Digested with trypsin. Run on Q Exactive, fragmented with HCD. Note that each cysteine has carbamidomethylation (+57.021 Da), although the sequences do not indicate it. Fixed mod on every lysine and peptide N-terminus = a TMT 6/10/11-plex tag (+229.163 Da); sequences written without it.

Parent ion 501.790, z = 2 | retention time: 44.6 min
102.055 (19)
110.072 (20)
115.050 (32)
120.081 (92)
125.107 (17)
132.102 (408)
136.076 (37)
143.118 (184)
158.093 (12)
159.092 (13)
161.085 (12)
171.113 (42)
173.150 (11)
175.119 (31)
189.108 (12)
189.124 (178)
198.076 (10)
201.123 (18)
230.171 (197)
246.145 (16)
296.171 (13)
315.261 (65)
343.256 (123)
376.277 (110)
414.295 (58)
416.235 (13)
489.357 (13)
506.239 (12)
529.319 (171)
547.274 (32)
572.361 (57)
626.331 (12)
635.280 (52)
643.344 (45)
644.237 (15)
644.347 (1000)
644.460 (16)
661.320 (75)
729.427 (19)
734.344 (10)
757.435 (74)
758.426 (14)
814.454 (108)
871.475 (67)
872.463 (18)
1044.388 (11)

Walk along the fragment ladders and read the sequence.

Neutral mass 1001.565 Da (precursor m/z 501.790, 2+).

For the y series, read from the C-terminus and start from water plus a proton (19.018):
y1 132.102: +113.084 = L/I
y2 189.124: +57.022 = G
y3 246.145: +57.021 = G
Taking the last y ion from MH+ leaves 756.43 = a gap (residues unknown)

b series (read from the N-terminus; start 1.007, a proton):
b1 343.256: +342.249 = L/I with the terminal +229.16
b2 414.295: +71.039 = A
b3 529.319: +115.024 = D
b4 644.347: +115.028 = D
b5 757.435: +113.088 = L/I
b6 814.454: +57.019 = G
b7 871.475: +57.021 = G
Interval from the last b ion to the full peptide (MH+ less H2O): 113.09 = L/I

The spectrum is assigned to LADDLGGL, calculated mass 1001.560 Da. The masses do not tell L from I, so that choice is not read from the ladders.

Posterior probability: 99%
Assigned peaks: 132.10 [y1], 189.12 [y2], 246.15 [y3], 343.26 [b1], 414.30 [b2], 529.32 [b3], 644.35 [b4], 757.44 [b5], 814.45 [b6], 871.48 [b7], 171.11 [y2-H2O], 626.33 [b4-H2O], 315.26 [a1], 115.05 [int(GG)], 230.17 [tag ion]